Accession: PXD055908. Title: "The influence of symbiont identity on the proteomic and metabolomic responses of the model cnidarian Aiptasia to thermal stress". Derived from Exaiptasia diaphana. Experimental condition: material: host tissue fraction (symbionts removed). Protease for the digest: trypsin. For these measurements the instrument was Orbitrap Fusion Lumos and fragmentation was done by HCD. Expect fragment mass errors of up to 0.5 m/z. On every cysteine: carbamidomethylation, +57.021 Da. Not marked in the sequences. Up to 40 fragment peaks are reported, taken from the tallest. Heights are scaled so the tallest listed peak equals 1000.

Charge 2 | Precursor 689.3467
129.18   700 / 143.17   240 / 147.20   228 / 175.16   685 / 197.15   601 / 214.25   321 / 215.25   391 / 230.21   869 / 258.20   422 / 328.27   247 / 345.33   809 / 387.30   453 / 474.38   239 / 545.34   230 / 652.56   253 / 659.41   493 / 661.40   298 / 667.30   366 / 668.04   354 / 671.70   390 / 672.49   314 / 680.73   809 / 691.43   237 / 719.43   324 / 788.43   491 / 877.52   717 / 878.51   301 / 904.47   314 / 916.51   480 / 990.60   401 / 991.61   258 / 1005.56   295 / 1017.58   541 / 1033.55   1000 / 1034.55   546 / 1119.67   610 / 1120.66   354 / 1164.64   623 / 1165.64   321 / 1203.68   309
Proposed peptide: GRFTQENAELGR (confidence 99%)
Modified residues: none | Molecular formula: C57H92N20O20 | Error: -0.6 ppm | Bond coverage: 9 of 11 | Residues whose order the peaks leave open: G1-R2, L10-G11
Ions assigned: 1033.55 b9 | 345.33 y3 | 680.73 parent-18(2+) | 175.16 y1 | 1164.64 y10 | 197.15 b2-17 | 1034.55 b9+i | 1017.58 y9 | 659.41 y6 | 788.43 y7 | 916.51 y8 | 719.43 b6 | 214.25 b2 | 1165.64 y10+i | 904.47 b8 | 1203.68 b11 | 1005.56 a9 | 328.27 y3-17 | 474.38 y4 | 691.43 a6 | 545.34 y5